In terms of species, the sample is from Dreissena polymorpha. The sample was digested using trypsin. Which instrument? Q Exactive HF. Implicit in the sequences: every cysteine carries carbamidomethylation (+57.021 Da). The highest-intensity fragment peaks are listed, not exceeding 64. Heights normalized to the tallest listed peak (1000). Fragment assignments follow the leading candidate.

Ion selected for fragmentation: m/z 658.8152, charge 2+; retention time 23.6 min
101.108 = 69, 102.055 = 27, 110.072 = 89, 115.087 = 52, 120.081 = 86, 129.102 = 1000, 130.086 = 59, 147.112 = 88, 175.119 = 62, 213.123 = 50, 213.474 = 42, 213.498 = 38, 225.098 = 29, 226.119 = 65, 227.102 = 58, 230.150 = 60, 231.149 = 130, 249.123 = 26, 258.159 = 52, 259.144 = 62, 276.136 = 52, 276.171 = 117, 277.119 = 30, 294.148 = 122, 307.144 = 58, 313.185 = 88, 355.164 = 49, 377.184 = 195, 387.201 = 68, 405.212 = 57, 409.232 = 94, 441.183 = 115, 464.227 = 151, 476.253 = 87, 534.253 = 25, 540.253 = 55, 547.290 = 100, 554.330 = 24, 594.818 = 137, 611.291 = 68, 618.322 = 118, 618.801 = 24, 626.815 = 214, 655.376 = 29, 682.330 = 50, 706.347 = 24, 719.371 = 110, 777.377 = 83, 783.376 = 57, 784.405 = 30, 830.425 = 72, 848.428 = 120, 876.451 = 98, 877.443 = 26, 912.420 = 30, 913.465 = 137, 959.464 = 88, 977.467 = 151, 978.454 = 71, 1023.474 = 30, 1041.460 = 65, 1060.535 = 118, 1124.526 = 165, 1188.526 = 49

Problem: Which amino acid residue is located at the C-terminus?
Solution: K, that is, lysine.

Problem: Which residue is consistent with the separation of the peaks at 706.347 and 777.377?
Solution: Gap of 71.030 observed, consistent with residue mass 71.037 for alanine (A).

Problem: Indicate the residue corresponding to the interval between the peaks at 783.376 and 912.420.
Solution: It works out to 129.044, which fits glutamate (E) (residue mass 129.043).

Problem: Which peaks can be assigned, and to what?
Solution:
147.11	y1
294.15	y2
441.18	y3
540.25	y4
611.29	y5
682.33	y6
783.38	y7
912.42	y8
1041.46	y9
1188.53	y10
276.17	b2
405.21	b3
534.25	b4
706.35	b6
777.38	b7
876.45	b8
1023.47	b9
129.10	y1-H2O
130.09	y1-NH3
230.15	y2-CH4SO
276.14	y2-H2O
277.12	y2-NH3
377.18	y3-CH4SO
476.25	y4-CH4SO
547.29	y5-CH4SO
719.37	y7-CH4SO
977.47	y9-CH4SO
1124.53	y10-CH4SO
258.16	b2-H2O
259.14	b2-NH3
387.20	b3-H2O
101.11	a1
626.82	prec-CH4SO++
102.06	imm. E
120.08	imm. F

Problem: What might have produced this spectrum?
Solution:
1. KFEETAAVM(ox)M(ox)K (prob. 99%)

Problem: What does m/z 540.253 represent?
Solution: m/z 540.253 is assigned as y4, that is, the last 4 residues (VMMK), charge 1+.

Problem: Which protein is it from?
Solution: Sushi domain-containing protein (DPMN_063350, A0A9D4CB96), residues 159 to 169; number of other genes with the same peptide: 7.

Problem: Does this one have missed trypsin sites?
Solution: 1; cleavage was missed after K1.